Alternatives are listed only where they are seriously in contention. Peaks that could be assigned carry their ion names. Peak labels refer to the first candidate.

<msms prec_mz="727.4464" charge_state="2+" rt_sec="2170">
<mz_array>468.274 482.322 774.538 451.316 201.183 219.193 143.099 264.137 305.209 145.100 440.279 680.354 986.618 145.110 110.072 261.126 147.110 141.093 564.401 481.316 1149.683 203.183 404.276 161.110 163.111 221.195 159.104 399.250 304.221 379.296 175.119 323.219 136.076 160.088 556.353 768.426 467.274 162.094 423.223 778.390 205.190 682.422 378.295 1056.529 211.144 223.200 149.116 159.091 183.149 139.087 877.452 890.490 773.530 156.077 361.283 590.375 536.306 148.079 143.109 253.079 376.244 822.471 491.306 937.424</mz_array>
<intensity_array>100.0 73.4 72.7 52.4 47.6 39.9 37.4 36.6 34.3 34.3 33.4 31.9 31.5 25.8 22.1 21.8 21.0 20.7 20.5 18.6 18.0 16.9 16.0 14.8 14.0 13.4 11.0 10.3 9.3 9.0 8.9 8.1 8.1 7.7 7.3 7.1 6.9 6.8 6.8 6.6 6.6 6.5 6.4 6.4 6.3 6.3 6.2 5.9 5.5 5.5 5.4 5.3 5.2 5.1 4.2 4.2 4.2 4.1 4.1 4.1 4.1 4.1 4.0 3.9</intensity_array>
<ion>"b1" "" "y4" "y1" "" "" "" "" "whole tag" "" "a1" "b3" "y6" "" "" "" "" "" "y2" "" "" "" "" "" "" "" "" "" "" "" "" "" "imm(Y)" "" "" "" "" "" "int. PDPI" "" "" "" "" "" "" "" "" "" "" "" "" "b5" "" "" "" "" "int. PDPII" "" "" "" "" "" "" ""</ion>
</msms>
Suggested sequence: [iTRAQ8plex]-YPDPIIK[iTRAQ8plex] (70%); else another sequence or form (30%)
Observed mass: 1452.878 Da

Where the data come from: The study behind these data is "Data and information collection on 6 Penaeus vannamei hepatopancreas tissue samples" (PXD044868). This one is from Penaeus vannamei. Experimental condition: material: hepatopancreas; treatment: white spot syndrome virus infection; time: 12 h post infection. The protein sample was treated with trypsin for digestion. Instrument: Q Exactive HF.